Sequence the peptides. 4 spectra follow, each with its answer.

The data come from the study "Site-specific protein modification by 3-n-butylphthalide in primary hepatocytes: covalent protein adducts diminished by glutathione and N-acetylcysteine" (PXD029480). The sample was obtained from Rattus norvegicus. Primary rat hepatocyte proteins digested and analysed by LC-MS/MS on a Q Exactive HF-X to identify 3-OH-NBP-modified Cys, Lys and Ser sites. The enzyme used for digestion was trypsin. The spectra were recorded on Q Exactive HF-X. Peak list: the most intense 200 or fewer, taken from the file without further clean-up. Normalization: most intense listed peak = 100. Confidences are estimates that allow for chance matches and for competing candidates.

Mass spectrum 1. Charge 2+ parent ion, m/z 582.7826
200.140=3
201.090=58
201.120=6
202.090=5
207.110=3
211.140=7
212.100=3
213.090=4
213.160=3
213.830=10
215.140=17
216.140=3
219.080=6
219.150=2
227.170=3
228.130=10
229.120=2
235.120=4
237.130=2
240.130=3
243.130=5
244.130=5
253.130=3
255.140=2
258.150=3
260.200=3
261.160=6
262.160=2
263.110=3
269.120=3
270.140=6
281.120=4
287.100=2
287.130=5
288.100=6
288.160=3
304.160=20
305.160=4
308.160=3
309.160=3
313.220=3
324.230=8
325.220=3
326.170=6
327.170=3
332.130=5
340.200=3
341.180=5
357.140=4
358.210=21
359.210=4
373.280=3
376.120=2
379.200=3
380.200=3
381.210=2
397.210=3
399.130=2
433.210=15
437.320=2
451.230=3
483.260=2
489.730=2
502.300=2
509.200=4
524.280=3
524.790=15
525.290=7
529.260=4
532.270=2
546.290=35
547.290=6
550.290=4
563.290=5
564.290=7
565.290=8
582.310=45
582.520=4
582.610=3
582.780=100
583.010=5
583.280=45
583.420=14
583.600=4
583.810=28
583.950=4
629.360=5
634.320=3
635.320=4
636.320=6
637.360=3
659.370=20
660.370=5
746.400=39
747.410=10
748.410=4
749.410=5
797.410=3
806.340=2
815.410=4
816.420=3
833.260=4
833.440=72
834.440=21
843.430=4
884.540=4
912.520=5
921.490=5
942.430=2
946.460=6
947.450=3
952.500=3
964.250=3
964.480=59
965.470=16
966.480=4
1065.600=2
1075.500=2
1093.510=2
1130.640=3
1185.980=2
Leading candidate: AEMSSILEER, 0.99
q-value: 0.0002
Termini: one end was not made by the enzyme
Residues the ladder does not order: E9-R10
Fragment ions:
- p++, 582.78
- y7, 833.44
- y8, 964.48
- b2, 201.09
- p++ isotope, 583.28
- y6, 746.40
- y4, 546.29
- y7 isotope, 834.44
- y2, 304.16
- y5, 659.37
- y3, 433.21
- y6 isotope, 747.41
- int. MS, 219.08
- y4 isotope, 547.29
- y8-H2O, 946.46
- b3, 332.13
- y5 isotope, 660.37
- y2-NH3, 287.13
- y4-NH3, 529.26
- y2 isotope, 305.16
- y6 2nd isotope, 748.41
- y7-H2O, 815.41
- y7-H2O isotope, 816.42
- y8-NH3, 947.45
- y9, 1093.51
- y9-H2O, 1075.50

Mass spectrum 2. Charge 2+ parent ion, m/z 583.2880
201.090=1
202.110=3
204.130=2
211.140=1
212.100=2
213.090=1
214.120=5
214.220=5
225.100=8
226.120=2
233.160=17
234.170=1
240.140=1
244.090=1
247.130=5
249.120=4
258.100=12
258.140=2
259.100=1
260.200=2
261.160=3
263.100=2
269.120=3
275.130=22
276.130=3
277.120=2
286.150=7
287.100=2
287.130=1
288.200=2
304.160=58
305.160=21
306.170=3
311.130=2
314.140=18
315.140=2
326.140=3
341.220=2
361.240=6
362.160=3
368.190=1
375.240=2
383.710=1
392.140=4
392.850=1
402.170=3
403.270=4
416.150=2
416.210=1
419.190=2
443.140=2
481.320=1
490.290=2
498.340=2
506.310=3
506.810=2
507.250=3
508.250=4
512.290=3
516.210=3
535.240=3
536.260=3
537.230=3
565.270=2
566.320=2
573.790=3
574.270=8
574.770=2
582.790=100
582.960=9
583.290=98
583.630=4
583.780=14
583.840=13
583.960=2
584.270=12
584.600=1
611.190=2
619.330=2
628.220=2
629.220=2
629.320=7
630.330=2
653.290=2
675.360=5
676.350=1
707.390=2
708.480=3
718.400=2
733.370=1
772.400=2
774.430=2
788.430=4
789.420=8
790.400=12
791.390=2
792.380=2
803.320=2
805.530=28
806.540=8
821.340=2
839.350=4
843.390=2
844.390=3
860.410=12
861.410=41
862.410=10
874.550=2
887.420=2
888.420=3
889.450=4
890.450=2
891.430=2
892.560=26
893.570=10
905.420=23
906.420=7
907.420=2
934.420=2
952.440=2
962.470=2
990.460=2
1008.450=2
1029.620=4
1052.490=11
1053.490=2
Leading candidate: IFDGNEETLK, 0.90
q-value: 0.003
Termini: one end was not made by the enzyme
Residues the ladder does not order: L9-K10
Fragment ions:
- p++, 583.29
- y8, 905.42
- y7, 790.40
- y9, 1052.49
- y8 isotope, 906.42
- y3, 361.24
- b2, 261.16
- y5, 619.33
- y8 2nd isotope, 907.42
- y2, 260.20
- y4, 490.29
- y9 isotope, 1053.49
- y8-H2O, 887.42
- y6, 733.37

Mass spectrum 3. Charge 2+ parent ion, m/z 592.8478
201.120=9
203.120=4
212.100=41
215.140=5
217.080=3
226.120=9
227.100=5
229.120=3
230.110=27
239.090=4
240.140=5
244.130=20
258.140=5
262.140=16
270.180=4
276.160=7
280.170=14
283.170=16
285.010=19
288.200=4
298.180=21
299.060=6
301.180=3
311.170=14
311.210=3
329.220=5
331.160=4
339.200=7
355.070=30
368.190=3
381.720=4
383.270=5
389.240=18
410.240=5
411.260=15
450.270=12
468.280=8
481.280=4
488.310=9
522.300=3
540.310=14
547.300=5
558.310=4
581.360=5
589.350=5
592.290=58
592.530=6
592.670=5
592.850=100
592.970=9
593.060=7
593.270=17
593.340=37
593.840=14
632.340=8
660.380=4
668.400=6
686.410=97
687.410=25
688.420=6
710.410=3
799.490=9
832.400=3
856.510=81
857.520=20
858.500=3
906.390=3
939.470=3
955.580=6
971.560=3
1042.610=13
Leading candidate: AASVGLPTVLEK, 0.99
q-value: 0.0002
Termini: one end was not made by the enzyme
Residues the ladder does not order: E11-K12
Fragment ions:
- p++, 592.85
- y6, 686.41
- y8, 856.51
- b3-H2O, 212.10
- b3, 230.11
- y6 isotope, 687.41
- y8 isotope, 857.52
- int. SVG, 244.13
- y3, 389.24
- int. LPTV, 411.26
- b4-H2O, 311.17
- y10, 1042.61
- y7, 799.49
- int. SVG-H2O, 226.12
- y4, 488.31
- y2, 276.16
- y6-H2O, 668.40
- y9, 955.58
- y2-H2O, 258.14
- y5, 589.35
- int. VGL, 270.18
- b6-H2O, 481.28
- b5-H2O, 368.19

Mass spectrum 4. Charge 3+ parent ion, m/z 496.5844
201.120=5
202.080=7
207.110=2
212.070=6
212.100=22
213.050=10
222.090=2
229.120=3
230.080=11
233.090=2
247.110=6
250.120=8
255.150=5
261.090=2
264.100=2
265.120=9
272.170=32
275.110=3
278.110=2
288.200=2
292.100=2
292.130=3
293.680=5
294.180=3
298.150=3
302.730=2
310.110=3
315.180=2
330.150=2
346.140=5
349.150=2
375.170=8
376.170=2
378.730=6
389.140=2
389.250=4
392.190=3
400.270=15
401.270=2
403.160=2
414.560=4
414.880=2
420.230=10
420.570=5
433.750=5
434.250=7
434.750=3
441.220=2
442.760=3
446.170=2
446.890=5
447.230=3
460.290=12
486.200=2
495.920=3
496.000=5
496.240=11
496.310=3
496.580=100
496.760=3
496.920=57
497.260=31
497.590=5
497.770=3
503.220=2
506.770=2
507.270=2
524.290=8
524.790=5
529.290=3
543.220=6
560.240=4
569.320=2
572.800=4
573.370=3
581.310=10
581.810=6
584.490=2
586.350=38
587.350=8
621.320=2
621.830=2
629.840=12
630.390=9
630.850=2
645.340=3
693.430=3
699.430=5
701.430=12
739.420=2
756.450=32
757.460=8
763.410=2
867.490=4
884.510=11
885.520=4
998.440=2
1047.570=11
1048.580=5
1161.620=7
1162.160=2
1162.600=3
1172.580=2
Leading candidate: DNPNYQGIWKPR, 0.99
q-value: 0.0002
Termini: one end was not made by the enzyme
Residues the ladder does not order: D1-N2, P11-R12
Fragment ions:
- y4, 586.35
- y2, 272.17
- y6, 756.45
- y3, 400.27
- y10++, 629.84
- b2, 230.08
- y7, 884.51
- y8, 1047.57
- b2-NH3, 213.05
- y9++, 581.31
- y10+++, 420.23
- y6 isotope, 757.46
- int. PNY, 375.17
- y8++, 524.29
- y4 isotope, 587.35
- y7-NH3++, 434.25
- a2, 202.08
- y9, 1161.62
- y6++, 378.73
- b2-H2O, 212.07
- y9++ isotope, 581.81
- y2-NH3, 255.15
- y5, 699.43
- y8 isotope, 1048.58
- y4++, 293.68
- y8++ isotope, 524.79
- y7 isotope, 885.52
- y9-NH3++, 572.80
- y7-NH3, 867.49
- y7++, 442.76
- int. YQ, 292.13
- y7-NH3++ isotope, 434.75
- b3-NH3, 310.11
- y4++ isotope, 294.18
- int. WK, 315.18
- y10-NH3++, 621.32
- y4-NH3, 569.32
- int. YQG, 349.15
- y6-NH3, 739.42
- int. PNY isotope, 376.17
- y3 isotope, 401.27